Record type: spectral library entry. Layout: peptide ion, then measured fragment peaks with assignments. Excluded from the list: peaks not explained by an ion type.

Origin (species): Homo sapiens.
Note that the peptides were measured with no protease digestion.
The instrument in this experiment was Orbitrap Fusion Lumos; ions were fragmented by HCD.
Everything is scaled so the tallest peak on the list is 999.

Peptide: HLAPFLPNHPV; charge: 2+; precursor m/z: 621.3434
110.071 475 imm(H)
120.081 63 imm(F)
212.103 51 int(PN)
215.139 527 y2
223.155 645 a2
251.150 999 b2
304.177 595 b3-H2O
322.187 370 b3
334.187 32 y3-H2O
349.162 137 int(PNH)
352.198 97 y3
358.212 64 int(PFL)
429.249 35 int(LAPF)
460.754 41 y8²⁺
514.276 95 b9²⁺
546.268 78 y5-NH3
563.294 415 y5
566.310 54 b5
651.395 31 a6
676.378 112 y6
679.392 220 b6
706.367 231 int(PFLPNH)
823.451 58 y7
862.493 42 a8
890.489 260 b8
903.474 69 y8-NH3
920.499 630 y8
991.536 672 y9
999.552 66 a9
1010.520 35 b9-NH3
1027.547 200 b9
1104.621 144 y10
P(correct): 99%

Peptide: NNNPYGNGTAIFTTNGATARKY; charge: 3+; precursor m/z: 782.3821
120.081 187 imm(F)
136.076 84 imm(Y)
201.098 61 a2
211.082 57 b2-H2O
212.067 318 b2-NH3
212.103 56 int(NP)
229.093 588 b2
318.145 51 int(PYG)
326.109 159 b3-NH3
343.136 247 b3
432.187 52 int(NPYG)
541.783 80 y10²⁺
615.317 109 y11²⁺
638.364 95 y5
668.338 125 y19³⁺
671.860 52 y12²⁺
709.403 84 y6
766.422 208 y7
786.411 129 y15²⁺
843.440 92 y16²⁺
863.439 126 y8-NH3
871.945 406 y17²⁺
880.465 220 y8
953.475 223 y18²⁺
953.983 372 y18²⁺ 13C
981.511 278 y9
992.997 173 y19-H2O²⁺
993.495 259 y19-NH3²⁺
1002.003 999 y19²⁺
1059.022 139 y20²⁺
1082.559 380 y10
1212.603 76 y11-NH3
1229.628 599 y11
1342.709 190 y12
1413.749 143 y13
1571.817 65 y15
P(correct): 99%

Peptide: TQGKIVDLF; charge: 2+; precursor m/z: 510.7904
120.081 547 imm(F)
166.086 999 y1
185.165 58 int(IV-CO)
186.124 58 int(GK)
201.124 133 int(DL-CO)
202.119 32 a2
212.103 47 b2-H2O
213.160 34 int(IV)
229.118 78 int(DL)
230.114 298 b2
279.170 141 y2
299.208 53 int(GKI)
328.187 56 int(IVD)
363.196 30 b7-NH3²⁺
371.709 155 b7²⁺
398.276 69 int(GKIV)
415.232 58 b4
428.250 29 b8²⁺
451.260 34 y8-H2O²⁺
528.314 130 b5
609.374 40 b6-H2O
724.400 78 b7-H2O
742.410 615 b7
773.456 48 y7-H2O
791.468 446 y7
827.500 39 a8
837.482 54 b8-H2O
855.494 250 b8
902.500 62 y8-NH3
P(correct): 99%

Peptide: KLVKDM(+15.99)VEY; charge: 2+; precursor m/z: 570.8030
136.076 999 imm(Y)
182.081 841 y1
225.160 175 b2-NH3
242.187 147 b2
293.113 837 y2-H2O
311.123 127 y2
341.255 405 b3
415.744 136 b7²⁺
471.758 259 b8-NH3²⁺
480.267 520 b8²⁺
480.767 628 b8²⁺ 13C
538.804 328 parent-CH4SO²⁺
539.304 364 parent-CH4SO²⁺ 13C
766.488 178 b7-CH4SO
800.351 286 y6
830.483 396 b7
835.422 189 y7-CH4SO
895.527 199 b8-CH4SO
942.505 161 b8-NH3
948.510 156 y8-CH4SO
959.535 396 b8
1012.515 909 y8
P(correct): 99%